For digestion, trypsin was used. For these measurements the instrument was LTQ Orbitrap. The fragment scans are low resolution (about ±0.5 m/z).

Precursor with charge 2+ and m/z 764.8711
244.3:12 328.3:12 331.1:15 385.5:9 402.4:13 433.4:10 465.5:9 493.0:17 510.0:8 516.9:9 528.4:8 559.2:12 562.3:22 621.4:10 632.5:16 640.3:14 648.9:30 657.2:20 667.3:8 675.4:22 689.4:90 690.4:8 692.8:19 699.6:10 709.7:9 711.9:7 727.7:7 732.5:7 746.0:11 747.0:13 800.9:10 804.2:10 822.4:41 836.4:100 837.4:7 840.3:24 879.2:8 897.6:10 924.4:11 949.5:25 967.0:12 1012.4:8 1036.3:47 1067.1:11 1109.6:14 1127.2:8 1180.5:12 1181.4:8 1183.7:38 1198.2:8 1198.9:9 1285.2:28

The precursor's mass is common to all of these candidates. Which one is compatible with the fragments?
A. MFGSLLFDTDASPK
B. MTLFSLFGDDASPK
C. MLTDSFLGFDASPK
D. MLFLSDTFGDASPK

B

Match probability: 99%
Annotated peaks: 244.3 y2+, 331.1 y3+, 402.4 y4+, 632.5 y6+, 689.4 y7+, 836.4 y8+, 949.5 y9+, 1036.3 y10+, 1183.7 y11+, 648.9 y12++, 699.6 y13++, 840.3 b7+, 897.6 b8+, 1012.4 b9+, 328.3 b3-H2O+, 562.3 b5-H2O+, 675.4 b6-H2O+, 822.4 b7-H2O+, 1109.6 b10-H2O+, 1180.5 b11-H2O+, 690.4 y7+ 13C, 837.4 y8+ 13C, 1181.4 b11-H2O+ 13C